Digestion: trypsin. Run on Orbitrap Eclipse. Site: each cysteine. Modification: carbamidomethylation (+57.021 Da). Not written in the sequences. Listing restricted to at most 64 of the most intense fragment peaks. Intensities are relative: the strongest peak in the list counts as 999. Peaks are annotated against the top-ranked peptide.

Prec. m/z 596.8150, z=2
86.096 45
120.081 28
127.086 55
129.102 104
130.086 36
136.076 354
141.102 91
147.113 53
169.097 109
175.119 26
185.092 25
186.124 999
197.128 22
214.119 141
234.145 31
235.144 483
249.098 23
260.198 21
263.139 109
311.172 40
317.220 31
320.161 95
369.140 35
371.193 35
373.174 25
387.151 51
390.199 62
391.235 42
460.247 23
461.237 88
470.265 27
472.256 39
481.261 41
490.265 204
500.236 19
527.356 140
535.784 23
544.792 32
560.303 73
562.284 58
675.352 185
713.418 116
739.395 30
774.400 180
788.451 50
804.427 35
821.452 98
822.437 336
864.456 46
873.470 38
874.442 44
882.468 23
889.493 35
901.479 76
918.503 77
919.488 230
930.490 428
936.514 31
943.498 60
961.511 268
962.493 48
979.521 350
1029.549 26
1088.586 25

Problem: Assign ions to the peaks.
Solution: 147.113 -> y1 +K | 390.199 -> y3 +NE | 461.237 -> y4 +A | 560.303 -> y5 +V | 774.400 -> y7 +VD | 873.470 -> y8 +V | 930.490 -> y9 +G | 1029.549 -> y10 +V | 263.139 -> b2 +YV | 320.161 -> b3 +G | 129.102 -> y1-H2O | 130.086 -> y1-NH3 | 373.174 -> y3-NH3 | 235.144 -> a2 | 371.193 -> internal GVVD | 136.076 -> immonium Y

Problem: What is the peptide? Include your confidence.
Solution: YVGVVDVANEK - firm, 99%

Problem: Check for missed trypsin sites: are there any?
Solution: No, none.

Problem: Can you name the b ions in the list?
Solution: b2 and b3.

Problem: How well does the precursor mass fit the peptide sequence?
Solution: Expected m/z 596.8141; deviation +1.6 ppm.